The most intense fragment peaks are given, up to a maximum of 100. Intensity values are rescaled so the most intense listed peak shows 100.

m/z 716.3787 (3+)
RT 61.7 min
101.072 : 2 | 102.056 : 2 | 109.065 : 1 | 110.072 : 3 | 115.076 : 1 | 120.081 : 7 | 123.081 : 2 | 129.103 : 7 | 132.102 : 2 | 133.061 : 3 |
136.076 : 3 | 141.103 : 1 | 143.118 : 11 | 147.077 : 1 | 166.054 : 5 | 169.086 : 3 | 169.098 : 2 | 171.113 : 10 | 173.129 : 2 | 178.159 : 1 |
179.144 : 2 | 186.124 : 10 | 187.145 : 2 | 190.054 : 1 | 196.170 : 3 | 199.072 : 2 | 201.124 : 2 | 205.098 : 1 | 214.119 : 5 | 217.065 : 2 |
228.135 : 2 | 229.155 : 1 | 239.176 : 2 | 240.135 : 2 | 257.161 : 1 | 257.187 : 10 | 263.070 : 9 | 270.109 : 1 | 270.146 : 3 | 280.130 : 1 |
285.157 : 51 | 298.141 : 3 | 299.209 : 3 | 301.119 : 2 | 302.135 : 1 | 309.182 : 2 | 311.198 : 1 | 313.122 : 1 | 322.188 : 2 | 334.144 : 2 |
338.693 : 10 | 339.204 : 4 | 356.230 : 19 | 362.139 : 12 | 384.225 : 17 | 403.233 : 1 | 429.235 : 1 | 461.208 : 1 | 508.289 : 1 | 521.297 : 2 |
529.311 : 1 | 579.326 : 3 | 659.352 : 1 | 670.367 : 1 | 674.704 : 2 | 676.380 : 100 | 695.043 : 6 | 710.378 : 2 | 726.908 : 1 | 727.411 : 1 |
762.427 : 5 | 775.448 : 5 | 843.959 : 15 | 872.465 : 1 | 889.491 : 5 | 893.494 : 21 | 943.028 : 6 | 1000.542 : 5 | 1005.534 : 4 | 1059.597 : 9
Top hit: M[+15.9949]DVVYALKRQGRTLYGFGG
Confidence: 0.99
Competing matches: none found
Mods: oxidation on M1 | Calculated monoisotopic mass: 2146.0993 Da | Error: +6.9 ppm | Backbone bonds with an ion: 9 of 18 | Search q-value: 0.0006
Peak identities: 133.061 = y2; 280.130 = y3; 670.367 = y12^2; 726.908 = y13^2; 762.427 = y14^2; 843.959 = y15^2; 893.494 = y16^2; 943.028 = y17^2; 1000.542 = y18^2; 263.070 = b2; 362.139 = b3; 461.208 = b4; 199.072 = b2-CH4SO; 298.141 = b3-CH4SO; 334.144 = a3; 695.043 = precursor-CH4SO^3; 710.378 = precursor-H2O^3; 101.072 = immonium Q; 120.081 = immonium F; 136.076 = immonium Y; 727.411 = y13^2 iso1

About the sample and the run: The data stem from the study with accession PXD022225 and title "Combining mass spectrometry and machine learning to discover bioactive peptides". The material is from Mus musculus. Sample details: material: brain; strain: C57BL/KS; genotype: Lepr db/+; health: lean control; time: age 15 weeks. Keep in mind that nobody digested this sample with a protease before measuring it. The data were collected using HCD fragmentation.